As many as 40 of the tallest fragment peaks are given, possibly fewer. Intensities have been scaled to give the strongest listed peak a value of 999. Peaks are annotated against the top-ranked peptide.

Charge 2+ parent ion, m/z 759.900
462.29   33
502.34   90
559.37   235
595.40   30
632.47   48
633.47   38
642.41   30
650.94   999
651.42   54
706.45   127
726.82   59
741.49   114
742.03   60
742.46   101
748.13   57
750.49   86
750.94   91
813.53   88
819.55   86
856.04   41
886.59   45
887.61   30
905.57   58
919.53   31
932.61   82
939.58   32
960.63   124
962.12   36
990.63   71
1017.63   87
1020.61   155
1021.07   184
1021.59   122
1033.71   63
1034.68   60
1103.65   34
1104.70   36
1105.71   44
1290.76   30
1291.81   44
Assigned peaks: 502.34 -> y4 | 559.37 -> y5 | 706.45 -> y6 | 819.55 -> y7 | 932.61 -> y8 | 650.94 -> y12²⁺ | 813.53 -> b8 | 960.63 -> b9 | 1017.63 -> b10 | 750.94 -> prec-H2O²⁺
Call: FAPGDVLLFGPETR
ID confidence: 90%
Theoretical neutral mass: 1517.7878 Da; Residues the ladder does not order: F1-A2, P3-V6, P11-R14

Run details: Species of origin: Acidithiobacillus caldus. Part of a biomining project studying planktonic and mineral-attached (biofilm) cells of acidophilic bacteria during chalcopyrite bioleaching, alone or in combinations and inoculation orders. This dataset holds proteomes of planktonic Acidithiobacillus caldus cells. Sample conditions: material: planktonic cells. Cleavage enzyme: trypsin. Instrument: LTQ Orbitrap Elite. Fragment tolerance: 0.5 m/z.